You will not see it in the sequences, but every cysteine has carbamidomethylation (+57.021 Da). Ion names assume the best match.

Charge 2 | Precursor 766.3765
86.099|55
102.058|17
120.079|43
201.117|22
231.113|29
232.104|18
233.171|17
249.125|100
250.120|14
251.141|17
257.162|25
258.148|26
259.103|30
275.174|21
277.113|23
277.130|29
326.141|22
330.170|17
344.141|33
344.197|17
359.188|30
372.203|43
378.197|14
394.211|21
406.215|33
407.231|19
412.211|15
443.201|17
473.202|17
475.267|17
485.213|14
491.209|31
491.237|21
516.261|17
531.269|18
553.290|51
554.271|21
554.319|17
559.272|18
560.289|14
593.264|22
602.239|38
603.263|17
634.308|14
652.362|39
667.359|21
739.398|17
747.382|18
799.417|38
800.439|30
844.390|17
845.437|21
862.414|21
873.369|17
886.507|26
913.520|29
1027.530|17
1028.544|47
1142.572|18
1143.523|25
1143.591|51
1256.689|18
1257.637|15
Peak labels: 275.174 y2 +QK; 406.215 y3 +M; 553.290 y4 +F; 652.362 y5 +V; 799.417 y6 +F; 1027.530 y8 +DL; 1142.572 y9 +D; 277.113 b2 +EF; 257.162 y2-H2O; 258.148 y2-NH3; 259.103 b2-H2O; 602.239 b5-H2O; 862.414 b7-H2O; 102.058 a1; 249.125 a2; 86.099 imm L/I; 120.079 imm F
Rank 1: EFLDDLFVFMQK
Confidence: secure
Next best: none close
Mods: none | Formula: C73H106N14O20S | Theoretical neutral mass: 1530.7429 Da | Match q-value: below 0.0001 | Source protein: AT-rich interactive domain-containing protein 3B (ARID3B, Q8IVW6) | Location: 220-231 | Organism: Homo sapiens | Residues the ladder does not order: E1-F2, D5-L6, Q11-K12

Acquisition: Sample source (organism): Homo sapiens. Conditions of this sample: material: induced pluripotent stem cells; strain: 32R1-P32. The protein sample was treated with trypsin for digestion. Analysis was carried out on TripleTOF 5600.